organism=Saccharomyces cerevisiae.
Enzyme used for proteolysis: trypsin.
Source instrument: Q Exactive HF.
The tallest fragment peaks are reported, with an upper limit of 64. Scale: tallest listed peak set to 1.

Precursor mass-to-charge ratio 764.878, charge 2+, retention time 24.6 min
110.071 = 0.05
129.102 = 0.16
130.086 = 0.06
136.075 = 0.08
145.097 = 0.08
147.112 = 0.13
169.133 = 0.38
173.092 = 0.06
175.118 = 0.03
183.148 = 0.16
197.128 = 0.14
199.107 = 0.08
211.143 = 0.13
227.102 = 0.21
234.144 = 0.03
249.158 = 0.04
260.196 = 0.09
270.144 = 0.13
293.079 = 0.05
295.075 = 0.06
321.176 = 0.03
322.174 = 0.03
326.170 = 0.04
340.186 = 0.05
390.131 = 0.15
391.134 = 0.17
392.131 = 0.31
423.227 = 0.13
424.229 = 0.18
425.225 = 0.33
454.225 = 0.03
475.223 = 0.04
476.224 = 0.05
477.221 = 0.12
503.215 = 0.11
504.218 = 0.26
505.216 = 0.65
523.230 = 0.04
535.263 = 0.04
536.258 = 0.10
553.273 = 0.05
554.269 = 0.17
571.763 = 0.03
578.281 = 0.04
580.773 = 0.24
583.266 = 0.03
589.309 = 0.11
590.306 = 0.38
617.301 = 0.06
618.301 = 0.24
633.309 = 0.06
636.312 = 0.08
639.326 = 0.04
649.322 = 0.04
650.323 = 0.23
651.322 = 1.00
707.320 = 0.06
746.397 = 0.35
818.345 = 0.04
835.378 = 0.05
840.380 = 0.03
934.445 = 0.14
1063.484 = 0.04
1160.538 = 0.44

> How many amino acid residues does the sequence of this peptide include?
The peptide has 14 residues.

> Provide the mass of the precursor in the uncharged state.
Result 1527.741 Da; calc: (m/z − 1.00728) × 2.

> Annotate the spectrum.
| m/z | ion |
|---|---|
| 147.11 | y1 +K |
| 234.14 | y2 +S |
| 321.18 | y3 +S |
| 578.28 | y5 +QE |
| 707.32 | y6 +E |
| 835.38 | y7 +Q |
| 934.45 | y8 +V |
| 1063.48 | y9 +E |
| 1160.54 | y10 +P |
| 580.77 | y10 2+ |
| 173.09 | b2 +TA |
| 270.14 | b3 +P |
| 129.10 | y1-H2O |
| 130.09 | y1-NH3 |
| 818.35 | y7-NH3 |
| 571.76 | y10-H2O 2+ |
| 145.10 | a2 |

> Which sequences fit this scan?
TAPVPEVQEQESSK, confident

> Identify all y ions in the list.
y1, y2, y3, y5, y6, y7, y8, y9 and y10.

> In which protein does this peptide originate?
RNA-binding protein SRO9 (SRO9, P25567), residues 12 to 25.

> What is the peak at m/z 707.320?
At m/z 707.320 the ion is y6, which denotes the last 6 residues (EQESSK), charge 1+.

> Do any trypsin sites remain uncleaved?
None were missed.